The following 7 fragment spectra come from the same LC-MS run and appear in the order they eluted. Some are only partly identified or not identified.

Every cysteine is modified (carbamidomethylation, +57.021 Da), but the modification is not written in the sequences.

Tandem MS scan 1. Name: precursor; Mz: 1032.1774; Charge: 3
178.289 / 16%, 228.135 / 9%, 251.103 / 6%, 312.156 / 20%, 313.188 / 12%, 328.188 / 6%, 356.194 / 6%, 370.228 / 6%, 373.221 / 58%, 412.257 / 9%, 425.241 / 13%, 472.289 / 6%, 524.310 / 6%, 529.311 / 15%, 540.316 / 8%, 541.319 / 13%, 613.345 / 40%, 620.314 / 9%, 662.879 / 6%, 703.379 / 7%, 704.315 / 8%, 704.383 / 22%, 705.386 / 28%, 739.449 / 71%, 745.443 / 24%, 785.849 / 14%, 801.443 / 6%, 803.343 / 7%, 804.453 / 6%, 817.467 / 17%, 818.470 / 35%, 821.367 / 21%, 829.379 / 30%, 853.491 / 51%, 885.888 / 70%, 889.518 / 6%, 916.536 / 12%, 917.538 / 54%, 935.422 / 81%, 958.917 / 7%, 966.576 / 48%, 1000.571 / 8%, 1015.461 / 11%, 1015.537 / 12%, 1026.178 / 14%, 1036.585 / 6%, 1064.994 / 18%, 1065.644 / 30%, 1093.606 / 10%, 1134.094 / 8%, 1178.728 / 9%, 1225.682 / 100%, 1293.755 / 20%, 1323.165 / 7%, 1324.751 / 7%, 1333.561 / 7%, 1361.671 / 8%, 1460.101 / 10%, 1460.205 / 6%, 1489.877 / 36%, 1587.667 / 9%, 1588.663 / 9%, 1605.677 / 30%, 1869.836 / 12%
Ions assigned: [(1000.57, "y10"), (1225.68, "y12 +PQ"), (613.35, "y12²⁺"), (1324.75, "y13 +V"), (662.88, "y13²⁺"), (704.32, "b12²⁺"), (785.85, "b13²⁺ +Y"), (821.37, "b14²⁺ +A"), (885.89, "b15²⁺ +E"), (1869.84, "b16 +V"), (935.42, "b16²⁺"), (1026.18, "parent-H2O³⁺")]
Likeliest peptide: VDTIEDHIMHSEYAEVPQDVVDAVLAAK
Confidence: 60%

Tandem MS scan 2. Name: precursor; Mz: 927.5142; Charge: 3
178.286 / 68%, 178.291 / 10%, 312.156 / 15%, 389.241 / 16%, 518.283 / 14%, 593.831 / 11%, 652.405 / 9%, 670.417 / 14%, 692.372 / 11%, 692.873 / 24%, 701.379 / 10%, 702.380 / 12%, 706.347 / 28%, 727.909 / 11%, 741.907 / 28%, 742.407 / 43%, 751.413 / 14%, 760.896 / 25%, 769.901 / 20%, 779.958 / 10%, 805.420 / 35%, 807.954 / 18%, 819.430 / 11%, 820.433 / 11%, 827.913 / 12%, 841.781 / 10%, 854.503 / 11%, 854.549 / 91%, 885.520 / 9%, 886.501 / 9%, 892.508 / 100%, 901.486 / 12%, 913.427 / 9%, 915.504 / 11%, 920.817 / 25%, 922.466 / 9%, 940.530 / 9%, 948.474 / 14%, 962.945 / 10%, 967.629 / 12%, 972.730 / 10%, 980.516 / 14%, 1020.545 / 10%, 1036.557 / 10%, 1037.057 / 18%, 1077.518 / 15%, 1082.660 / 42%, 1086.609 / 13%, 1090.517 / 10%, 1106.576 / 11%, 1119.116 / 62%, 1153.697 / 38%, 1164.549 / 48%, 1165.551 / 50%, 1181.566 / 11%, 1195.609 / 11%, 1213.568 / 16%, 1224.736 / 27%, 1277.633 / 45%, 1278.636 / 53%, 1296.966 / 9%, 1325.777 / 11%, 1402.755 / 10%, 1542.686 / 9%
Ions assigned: [(854.55, "y8"), (967.63, "y9 +L"), (1082.66, "y10 +D"), (1153.70, "y11 +A"), (1224.74, "y12 +A"), (1325.78, "y13 +T"), (940.53, "y18²⁺"), (1020.55, "y19²⁺ +C"), (670.42, "b7"), (901.49, "b9 +AC"), (652.41, "b7-H2O")]
Likeliest peptide: LTGTIALACPVEQTTAADLPLTLAIAR
Confidence: 90%
Modifications: only the fixed ones; Theoretical neutral mass: 2779.5154 Da; Protein's organism: Escherichia coli
Probably co-isolated: KAMLQDIATLTGGTVISEEIGMELEK [z=3] - y3 389.24, y4 518.28, y6 706.35, y7 819.43, y8 948.47, y9 1077.52, y10 1164.55, y11 1277.63

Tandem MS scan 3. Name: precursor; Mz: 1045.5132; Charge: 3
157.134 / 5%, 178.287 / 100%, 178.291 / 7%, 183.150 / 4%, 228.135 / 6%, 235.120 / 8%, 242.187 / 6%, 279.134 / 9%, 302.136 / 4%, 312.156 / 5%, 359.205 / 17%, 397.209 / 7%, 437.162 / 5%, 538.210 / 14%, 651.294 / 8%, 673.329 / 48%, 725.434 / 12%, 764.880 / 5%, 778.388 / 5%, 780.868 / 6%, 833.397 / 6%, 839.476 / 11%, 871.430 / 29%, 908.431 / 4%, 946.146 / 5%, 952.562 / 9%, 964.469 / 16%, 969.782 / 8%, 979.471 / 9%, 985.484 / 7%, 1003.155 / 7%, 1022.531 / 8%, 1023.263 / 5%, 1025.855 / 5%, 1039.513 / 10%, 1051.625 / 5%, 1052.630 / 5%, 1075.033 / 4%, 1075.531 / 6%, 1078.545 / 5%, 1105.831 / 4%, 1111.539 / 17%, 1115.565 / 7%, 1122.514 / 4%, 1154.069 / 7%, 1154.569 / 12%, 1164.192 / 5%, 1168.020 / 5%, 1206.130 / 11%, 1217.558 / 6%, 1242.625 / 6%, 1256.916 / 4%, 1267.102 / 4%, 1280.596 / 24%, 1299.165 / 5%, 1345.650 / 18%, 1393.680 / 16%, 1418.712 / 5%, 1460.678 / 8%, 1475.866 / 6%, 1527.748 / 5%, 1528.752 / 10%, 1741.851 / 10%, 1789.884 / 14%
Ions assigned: [(778.39, "y7"), (964.47, "y8 +W"), (1111.54, "y9 +F"), (1345.65, "y11 +PH"), (673.33, "y11²⁺"), (1460.68, "y12 +D"), (1741.85, "y15 +PLA"), (871.43, "y15²⁺"), (985.48, "y17²⁺ +DI"), (1078.55, "y19²⁺ +SV"), (1242.63, "y22²⁺ +SLQ"), (1299.17, "y23²⁺ +L"), (437.16, "b4"), (538.21, "b5 +T"), (651.29, "b6 +L"), (979.47, "b9 +SLQ"), (1280.60, "b12 +SVD"), (1393.68, "b13 +I"), (1789.88, "b17"), (833.40, "b8-H2O"), (1039.51, "parent-H2O³⁺"), (235.12, "PH internal"), (302.14, "SVD internal"), (397.21, "PLAD internal")]
Likeliest peptide: [Gln->pyro-Glu]-QMGHTLSLQSVDIPLADPHFWTMQGSVR
Confidence: 90%
Modifications: cyclisation to pyroglutamate on the N-terminus; Theoretical neutral mass: 3133.5114 Da; Protein's organism: Escherichia coli

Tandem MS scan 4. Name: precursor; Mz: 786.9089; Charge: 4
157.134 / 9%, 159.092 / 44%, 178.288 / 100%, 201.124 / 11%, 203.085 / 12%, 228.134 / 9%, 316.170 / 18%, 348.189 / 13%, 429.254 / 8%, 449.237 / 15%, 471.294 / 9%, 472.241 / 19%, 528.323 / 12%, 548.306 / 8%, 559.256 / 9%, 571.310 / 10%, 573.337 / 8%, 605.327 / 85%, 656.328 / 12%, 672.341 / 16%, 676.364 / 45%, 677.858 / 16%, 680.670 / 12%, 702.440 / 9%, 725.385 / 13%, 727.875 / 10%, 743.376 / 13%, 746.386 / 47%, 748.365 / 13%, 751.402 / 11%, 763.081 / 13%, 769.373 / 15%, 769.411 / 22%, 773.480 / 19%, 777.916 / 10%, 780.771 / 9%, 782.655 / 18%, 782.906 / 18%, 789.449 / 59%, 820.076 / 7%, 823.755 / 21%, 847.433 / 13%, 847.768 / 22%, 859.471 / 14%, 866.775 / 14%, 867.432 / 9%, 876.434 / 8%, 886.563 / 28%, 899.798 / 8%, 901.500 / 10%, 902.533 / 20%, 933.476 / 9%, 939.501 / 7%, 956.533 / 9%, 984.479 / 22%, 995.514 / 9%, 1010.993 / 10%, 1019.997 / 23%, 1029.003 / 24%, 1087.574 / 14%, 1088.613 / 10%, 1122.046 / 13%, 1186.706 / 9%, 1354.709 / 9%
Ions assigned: [(348.19, "y4"), (449.24, "y5 +T"), (548.31, "y6 +V"), (605.33, "y7 +G"), (676.36, "y8 +A"), (789.45, "y9 +L"), (902.53, "y10 +L"), (1088.61, "y11 +W"), (228.13, "b2 +LN"), (876.43, "b18²⁺"), (1029.00, "b21²⁺ +FSA"), (1122.05, "b22²⁺ +W"), (867.43, "b18-H2O²⁺"), (984.48, "b20-H2O²⁺"), (1020.00, "b21-H2O²⁺"), (782.66, "parent-NH3⁴⁺"), (159.09, "Imm-W"), (782.91, "parent-NH3⁴⁺ M+1")]
Likeliest peptide: LNTEQATAVGAIHSAADTFSAWLLAGVTGSGK
Confidence: 90%
Modifications: none; Theoretical neutral mass: 3143.5887 Da; Protein's organism: Escherichia coli

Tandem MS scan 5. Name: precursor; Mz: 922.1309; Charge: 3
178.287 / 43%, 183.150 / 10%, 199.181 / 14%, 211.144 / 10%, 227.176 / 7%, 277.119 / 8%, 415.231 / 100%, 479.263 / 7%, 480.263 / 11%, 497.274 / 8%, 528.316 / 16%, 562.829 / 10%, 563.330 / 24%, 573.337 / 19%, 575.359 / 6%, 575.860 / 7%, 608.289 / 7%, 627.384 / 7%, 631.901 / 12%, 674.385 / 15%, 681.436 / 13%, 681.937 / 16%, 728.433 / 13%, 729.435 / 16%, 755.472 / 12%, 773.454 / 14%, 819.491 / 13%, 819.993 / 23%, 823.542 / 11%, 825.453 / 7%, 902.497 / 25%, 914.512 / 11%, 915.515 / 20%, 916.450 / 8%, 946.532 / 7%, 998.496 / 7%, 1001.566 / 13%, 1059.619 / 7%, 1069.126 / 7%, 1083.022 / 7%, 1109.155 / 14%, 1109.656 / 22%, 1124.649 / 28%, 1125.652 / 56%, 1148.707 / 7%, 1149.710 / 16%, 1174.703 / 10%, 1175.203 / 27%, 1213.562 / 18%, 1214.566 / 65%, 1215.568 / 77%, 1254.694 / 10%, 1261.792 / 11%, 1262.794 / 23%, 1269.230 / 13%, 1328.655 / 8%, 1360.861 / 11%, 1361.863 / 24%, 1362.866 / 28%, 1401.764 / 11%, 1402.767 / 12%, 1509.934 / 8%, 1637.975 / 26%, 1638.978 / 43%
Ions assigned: [(573.34, "y5"), (674.39, "y6 +T"), (773.45, "y7 +V"), (902.50, "y8 +E"), (1001.57, "y9 +V"), (916.45, "b8")]
Likeliest peptide: MTLEQALEFIDDDELVEVTPTSIR
Confidence: 90%
Modifications: none; Theoretical neutral mass: 2763.3524 Da; Protein's organism: Escherichia coli
Probably co-isolated: LIDVLLRPEVLVFEPLWTVIPGNK [z=3] - b2 227.18, y4 415.23, y5 528.32, y6 627.38, y7 728.43, b7 823.54, y8 914.51, y10 1124.65, b10 1148.71, b11 1261.79, b12 1360.86

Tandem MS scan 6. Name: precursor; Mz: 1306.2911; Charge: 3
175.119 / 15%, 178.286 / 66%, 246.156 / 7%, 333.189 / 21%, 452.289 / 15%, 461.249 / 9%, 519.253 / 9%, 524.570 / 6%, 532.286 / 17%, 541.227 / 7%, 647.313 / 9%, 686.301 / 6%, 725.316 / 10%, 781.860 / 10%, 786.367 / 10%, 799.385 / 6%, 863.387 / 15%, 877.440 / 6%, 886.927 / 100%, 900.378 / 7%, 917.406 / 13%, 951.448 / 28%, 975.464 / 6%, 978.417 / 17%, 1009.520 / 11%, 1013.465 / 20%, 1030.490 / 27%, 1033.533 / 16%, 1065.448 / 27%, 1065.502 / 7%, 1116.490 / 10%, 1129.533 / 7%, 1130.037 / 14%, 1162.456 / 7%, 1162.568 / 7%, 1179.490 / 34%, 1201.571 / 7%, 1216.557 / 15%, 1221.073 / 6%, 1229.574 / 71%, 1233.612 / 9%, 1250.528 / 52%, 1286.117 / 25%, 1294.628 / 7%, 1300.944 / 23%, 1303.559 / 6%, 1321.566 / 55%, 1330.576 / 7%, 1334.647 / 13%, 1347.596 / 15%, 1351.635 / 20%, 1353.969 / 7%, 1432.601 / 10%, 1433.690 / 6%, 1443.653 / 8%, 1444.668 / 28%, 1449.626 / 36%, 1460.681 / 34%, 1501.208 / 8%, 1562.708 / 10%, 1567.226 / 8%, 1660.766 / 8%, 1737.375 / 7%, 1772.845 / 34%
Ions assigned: [(175.12, "y1 +R"), (519.25, "y5"), (877.44, "y9"), (1033.53, "y11 +GV"), (1162.57, "y12 +E"), (1233.61, "y13 +A"), (1433.69, "y15 +EA")]
Likeliest peptide: QLDLPMMVENNTSAYGTGFTVTIEAAEGVTTGVSAADR
Confidence: 60%

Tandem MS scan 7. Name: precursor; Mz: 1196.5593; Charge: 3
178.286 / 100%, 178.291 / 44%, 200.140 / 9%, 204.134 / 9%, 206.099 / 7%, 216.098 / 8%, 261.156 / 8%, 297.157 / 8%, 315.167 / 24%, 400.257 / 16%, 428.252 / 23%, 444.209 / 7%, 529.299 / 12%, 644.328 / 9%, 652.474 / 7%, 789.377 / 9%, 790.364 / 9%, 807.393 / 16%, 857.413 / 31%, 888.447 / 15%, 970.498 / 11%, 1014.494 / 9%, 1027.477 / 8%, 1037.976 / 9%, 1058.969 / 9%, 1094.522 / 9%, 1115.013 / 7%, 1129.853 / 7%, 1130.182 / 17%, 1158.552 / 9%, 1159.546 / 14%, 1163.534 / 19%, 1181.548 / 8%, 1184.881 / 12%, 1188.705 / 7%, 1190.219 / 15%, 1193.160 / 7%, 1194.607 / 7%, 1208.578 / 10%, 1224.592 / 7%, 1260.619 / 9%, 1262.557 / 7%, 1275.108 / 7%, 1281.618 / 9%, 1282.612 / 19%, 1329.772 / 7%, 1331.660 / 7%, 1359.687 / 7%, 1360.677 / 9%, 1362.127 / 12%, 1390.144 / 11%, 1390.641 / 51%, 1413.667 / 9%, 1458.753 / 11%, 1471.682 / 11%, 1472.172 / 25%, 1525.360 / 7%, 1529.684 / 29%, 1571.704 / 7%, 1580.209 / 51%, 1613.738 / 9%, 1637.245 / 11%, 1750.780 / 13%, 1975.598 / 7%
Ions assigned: [(261.16, "y2 +NK"), (1262.56, "y10"), (1037.98, "y18²⁺"), (1094.52, "y19²⁺ +I"), (1208.58, "y21²⁺ +VE"), (1362.13, "y23²⁺ +CF"), (1390.64, "y24²⁺ +G"), (1472.17, "y25²⁺ +Y"), (1529.68, "y26²⁺ +D"), (1580.21, "y27²⁺ +T"), (315.17, "b3 +VTN"), (428.25, "b4 +L"), (529.30, "b5 +T"), (644.33, "b6 +D"), (807.39, "b7 +Y"), (1571.70, "y27-NH3²⁺"), (297.16, "b3-H2O"), (789.38, "b7-H2O"), (790.36, "b7-NH3"), (400.26, "a4"), (1190.22, "parent-H2O³⁺"), (444.21, "NLTD internal")]
Likeliest peptide: VTNLTDYGCFVEIEEGVEGLVHVSEM[Oxidation]DWTNK at M+1
Confidence: 90%
Modifications: oxidation on M26; Theoretical neutral mass: 3585.6280 Da

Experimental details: The sample was prepared from Escherichia coli. Sample conditions: fraction: peptide SEC fraction 6. Cleaved with trypsin. The spectra come from Orbitrap Fusion Lumos, and fragmentation was by HCD.